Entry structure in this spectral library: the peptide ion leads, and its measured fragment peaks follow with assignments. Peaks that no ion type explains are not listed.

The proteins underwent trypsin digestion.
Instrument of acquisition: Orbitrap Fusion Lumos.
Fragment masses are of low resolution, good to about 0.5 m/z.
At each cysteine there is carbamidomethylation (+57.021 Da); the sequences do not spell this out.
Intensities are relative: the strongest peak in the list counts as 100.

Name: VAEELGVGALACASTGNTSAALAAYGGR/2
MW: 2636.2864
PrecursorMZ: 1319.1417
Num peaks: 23
778.91 11 y8
779.99 5 y8 isotope
826.79 11 b9
849.84 7 y9
911.81 4 a10
936.77 13 y10
939.81 6 b10
1037.87 13 y11
1151.89 11 y12
1208.97 28 y13
1310.12 34 y14
1378.98 5 y15-H2O
1396.99 49 y15
1468.06 41 y16
1610.00 8 y17-H2O
1628.01 76 y17
1680.99 7 y18-H2O
1699.01 91 y18
1812.06 50 y19
1883.08 21 y20
1914.05 9 b21-NH3
1922.07 10 y21-H2O
1940.03 100 y21
Est. probability: 0.90